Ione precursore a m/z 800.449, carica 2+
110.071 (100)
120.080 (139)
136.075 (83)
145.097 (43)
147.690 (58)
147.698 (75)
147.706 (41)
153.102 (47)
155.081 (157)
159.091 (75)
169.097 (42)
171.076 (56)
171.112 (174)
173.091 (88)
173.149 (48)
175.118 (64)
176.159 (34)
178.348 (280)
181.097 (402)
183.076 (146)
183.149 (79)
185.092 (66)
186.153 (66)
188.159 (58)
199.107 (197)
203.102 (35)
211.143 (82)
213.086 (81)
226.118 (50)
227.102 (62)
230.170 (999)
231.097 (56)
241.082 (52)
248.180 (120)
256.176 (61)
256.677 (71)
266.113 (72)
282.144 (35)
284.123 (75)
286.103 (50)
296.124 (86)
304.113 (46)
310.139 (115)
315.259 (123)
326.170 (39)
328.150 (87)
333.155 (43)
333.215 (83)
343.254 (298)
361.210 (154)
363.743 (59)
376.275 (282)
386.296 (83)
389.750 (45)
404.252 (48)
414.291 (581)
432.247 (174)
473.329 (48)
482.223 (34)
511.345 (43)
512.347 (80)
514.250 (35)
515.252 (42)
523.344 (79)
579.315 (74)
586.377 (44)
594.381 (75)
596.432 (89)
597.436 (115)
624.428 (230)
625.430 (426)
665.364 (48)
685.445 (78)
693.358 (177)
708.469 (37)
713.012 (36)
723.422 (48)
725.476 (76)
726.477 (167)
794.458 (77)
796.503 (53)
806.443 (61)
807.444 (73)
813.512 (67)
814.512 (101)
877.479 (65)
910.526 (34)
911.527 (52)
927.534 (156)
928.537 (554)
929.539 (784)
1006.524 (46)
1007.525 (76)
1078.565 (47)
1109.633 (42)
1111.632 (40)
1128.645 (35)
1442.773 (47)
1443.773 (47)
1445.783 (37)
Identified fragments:
376.28 → y1 +K(tmt)
523.34 → y2 +F
594.38 → y3 +A
723.42 → y4 +E
794.46 → y5 +A
361.21 → b1 +(tmt)-M
432.25 → b2 +A
579.32 → b3 +F
693.36 → b4 +N
806.44 → b5 +I
877.48 → b6 +A
1006.52 → b7 +E
333.22 → a1
404.25 → a2
665.36 → a4
120.08 → immonium F
230.17 → whole tag
Rank 1: (tmt)-MAFNIAEAFK(tmt) (90%)
Share of listed intensity explained: 23%
Bonds covered: 9 of 9
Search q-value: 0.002
Order taken from the database: none

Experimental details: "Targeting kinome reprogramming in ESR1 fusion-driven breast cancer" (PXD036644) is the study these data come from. Species in the dataset: Homo sapiens and Mus musculus. The sample: material: patient-derived xenograft tumor; clinical group: ER-positive breast cancer; fraction: 04. The digestion used trypsin. The instrument was LTQ Orbitrap, and the fragmentation method was HCD.